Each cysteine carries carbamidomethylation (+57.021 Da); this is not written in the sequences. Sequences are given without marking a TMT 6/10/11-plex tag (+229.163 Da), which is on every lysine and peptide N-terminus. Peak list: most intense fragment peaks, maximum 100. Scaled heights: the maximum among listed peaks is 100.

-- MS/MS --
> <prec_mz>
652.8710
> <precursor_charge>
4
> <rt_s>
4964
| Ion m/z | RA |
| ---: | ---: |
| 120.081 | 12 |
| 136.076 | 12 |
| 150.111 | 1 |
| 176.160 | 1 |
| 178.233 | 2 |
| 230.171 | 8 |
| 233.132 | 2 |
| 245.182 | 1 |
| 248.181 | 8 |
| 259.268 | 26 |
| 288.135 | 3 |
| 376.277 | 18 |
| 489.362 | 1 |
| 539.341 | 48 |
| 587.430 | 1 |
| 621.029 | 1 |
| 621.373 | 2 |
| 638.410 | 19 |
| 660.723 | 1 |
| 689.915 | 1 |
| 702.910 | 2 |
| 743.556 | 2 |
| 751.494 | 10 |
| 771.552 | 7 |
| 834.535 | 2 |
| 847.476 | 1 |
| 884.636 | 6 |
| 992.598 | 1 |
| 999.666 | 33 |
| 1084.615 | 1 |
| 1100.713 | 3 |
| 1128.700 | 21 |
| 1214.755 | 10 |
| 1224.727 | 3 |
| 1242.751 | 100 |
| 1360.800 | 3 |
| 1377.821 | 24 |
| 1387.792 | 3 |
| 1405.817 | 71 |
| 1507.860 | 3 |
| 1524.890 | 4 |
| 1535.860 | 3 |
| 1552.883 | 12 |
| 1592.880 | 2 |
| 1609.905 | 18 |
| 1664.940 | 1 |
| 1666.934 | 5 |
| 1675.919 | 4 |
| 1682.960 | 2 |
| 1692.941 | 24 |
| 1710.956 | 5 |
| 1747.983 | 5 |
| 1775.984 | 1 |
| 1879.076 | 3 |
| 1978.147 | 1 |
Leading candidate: KALLDENYFGTM[+15.9949]LVYK
Est. probability: 0.99
Other contenders: none found
PTMs: oxidation on M12
Error: -1.6 ppm
Share of listed intensity explained: 85%
Bond coverage: 14 of 15
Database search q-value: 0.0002
Source protein: Phosphate acetyltransferase (pta, P39646)
Species: Bacillus subtilis
Matched peaks: {"y1": 376.277, "y2": 539.341, "y3": 638.410, "y4": 751.494, "b1": 587.430, "b3": 771.552, "b4": 884.636, "b5": 999.666, "b6": 1128.700, "b7": 1242.751, "b8": 1405.817, "b9": 1552.883, "b10": 1609.905, "b11": 1710.956, "y5-CH4SO": 834.535, "y7-CH4SO": 992.598, "b8-H2O": 1387.792, "b9-NH3": 1535.860, "b10-NH3": 1592.880, "b11-H2O": 1692.941, "a3": 743.556, "a6": 1100.713, "a7": 1214.755, "a8": 1377.821, "a9": 1524.890, "a11": 1682.960, "imm. F": 120.081, "imm. Y": 136.076, "cleaved tag": 230.171}

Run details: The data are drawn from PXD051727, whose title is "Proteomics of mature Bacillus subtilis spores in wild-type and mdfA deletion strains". The sample was prepared from Bacillus subtilis PY79. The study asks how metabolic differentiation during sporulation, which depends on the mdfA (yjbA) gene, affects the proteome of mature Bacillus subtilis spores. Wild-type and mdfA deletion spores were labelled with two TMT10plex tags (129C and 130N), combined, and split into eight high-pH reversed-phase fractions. The sample: strain: PY79; material: mature spores; extract: high pH reversed-phase peptide fraction; fraction: 7. Protease used: trypsin. The instrument was Orbitrap Fusion.